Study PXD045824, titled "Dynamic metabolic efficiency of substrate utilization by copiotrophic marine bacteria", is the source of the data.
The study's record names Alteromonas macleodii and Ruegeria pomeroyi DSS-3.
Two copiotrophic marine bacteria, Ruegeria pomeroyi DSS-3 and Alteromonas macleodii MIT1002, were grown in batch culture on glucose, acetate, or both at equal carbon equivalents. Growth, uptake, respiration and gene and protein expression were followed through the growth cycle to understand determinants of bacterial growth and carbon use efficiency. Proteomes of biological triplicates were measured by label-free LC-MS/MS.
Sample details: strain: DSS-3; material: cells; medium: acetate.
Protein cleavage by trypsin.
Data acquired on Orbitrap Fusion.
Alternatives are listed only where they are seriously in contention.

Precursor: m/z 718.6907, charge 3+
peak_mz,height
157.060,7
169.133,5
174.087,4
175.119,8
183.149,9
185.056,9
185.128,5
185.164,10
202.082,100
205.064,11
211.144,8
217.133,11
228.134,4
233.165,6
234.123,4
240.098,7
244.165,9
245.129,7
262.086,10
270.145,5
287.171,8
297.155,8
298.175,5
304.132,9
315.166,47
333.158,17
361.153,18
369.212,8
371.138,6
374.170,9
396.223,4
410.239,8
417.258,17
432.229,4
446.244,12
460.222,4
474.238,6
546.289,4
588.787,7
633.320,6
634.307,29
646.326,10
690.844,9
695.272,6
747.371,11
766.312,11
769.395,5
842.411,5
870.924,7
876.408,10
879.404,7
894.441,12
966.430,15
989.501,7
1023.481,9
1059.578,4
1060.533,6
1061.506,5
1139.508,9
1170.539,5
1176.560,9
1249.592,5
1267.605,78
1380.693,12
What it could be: {"SNLVGM[Oxidation]GVIPFEFTGGDNRK": 0.99}
Mods: oxidation on M6 | Monoisotopic mass: 2153.0575 Da | Mass error: -3.4 ppm | Share of listed intensity explained: 66% | Cleavages seen: 12 of 19 | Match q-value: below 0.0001 | Source protein: Aconitate hydratase (acnA, Q5LR20) | Location: 807-826 | Measured neutral mass: 2153.050 Da | Residues the ladder does not order: S1-N2, M6-V8, G15-D17, N18-K20
Marked peaks: 174.087 is a2, 183.149 is internal-IP-CO, 185.056 is b2-NH3, 202.082 is b2, 205.064 is internal-GM[Oxidation], 211.144 is internal-IP, 217.133 is internal-PF-CO, 228.134 is internal-NL, 245.129 is internal-PF, 262.086 is internal-GM[Oxidation]G, 287.171 is a3, 297.155 is b3-H2O, 304.132 is internal-VGM[Oxidation], 315.166 is b3, 361.153 is internal-VGM[Oxidation]G, 374.170 is internal-PFE, 396.223 is b4-H2O, 417.258 is y3, 634.307 is y11^2, 646.326 is y6, 690.844 is y12^2, 747.371 is y7, 842.411 is y15^2, 870.924 is y16^2, 894.441 is y8, 1023.481 is y9, 1170.539 is y10, 1249.592 is y11-H2O, 1267.605 is y11, 1380.693 is y12